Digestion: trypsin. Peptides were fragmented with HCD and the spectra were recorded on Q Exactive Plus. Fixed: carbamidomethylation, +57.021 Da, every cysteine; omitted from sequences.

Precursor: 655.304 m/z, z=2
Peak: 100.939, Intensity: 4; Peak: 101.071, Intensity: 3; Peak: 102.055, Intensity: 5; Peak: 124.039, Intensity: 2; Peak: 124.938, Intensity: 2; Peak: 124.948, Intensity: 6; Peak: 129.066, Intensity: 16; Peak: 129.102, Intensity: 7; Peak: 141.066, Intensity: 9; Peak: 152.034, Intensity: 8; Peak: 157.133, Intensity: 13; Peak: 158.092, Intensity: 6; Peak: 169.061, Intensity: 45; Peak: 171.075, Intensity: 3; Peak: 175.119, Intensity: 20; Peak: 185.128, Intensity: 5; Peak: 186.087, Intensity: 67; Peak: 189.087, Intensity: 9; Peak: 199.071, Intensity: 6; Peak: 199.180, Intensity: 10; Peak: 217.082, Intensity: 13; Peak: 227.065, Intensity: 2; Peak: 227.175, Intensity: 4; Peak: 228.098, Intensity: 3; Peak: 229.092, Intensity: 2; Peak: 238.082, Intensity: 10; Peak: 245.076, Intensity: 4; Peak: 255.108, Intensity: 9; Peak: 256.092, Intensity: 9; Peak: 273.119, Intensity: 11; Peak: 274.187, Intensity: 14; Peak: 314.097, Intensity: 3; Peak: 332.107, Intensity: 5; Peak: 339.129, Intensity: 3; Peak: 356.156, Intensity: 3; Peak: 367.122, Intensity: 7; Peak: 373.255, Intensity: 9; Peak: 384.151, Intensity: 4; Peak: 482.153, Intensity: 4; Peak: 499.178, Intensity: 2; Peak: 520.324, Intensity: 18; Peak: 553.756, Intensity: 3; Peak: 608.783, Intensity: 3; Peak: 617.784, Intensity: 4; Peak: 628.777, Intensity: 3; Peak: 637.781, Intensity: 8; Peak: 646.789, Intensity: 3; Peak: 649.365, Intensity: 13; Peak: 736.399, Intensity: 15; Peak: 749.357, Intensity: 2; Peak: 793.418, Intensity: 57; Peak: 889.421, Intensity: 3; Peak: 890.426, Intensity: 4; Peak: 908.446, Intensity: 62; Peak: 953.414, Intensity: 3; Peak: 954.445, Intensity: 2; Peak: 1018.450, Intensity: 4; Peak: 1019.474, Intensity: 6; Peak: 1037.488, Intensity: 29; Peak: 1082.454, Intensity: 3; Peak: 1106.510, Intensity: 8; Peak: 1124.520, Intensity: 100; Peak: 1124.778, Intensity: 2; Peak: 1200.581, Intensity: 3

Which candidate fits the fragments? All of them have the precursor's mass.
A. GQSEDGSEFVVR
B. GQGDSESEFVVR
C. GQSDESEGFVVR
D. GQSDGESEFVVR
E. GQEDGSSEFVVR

Best fit: A
Matched b and y ions per candidate: 12 for A, 8 for B, 9 for C, 10 for D and 8 for E.

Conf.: confident
Peak identities:
101.071 → imm(Q)
102.055 → imm(E)
158.092 → a2
169.061 → b2-NH3
175.119 → y1
186.087 → b2
189.087 → SE-CO internal
199.071 → SE-H2O internal
217.082 → SE internal
227.065 → ED-H2O internal
245.076 → ED internal
255.108 → b3-H2O
256.092 → b3-NH3
273.119 → b3
274.187 → y2
314.097 → SED-H2O internal
332.107 → SED internal
373.255 → y3
384.151 → b4-H2O
499.178 → b5-H2O
520.324 → y4
553.756 → y10-H2O++
617.784 → y11-H2O++
646.789 → prec-NH3++
649.365 → y5
736.399 → y6
793.418 → y7
908.446 → y8
1019.474 → y9-H2O
1037.488 → y9
1106.510 → y10-H2O
1124.520 → y10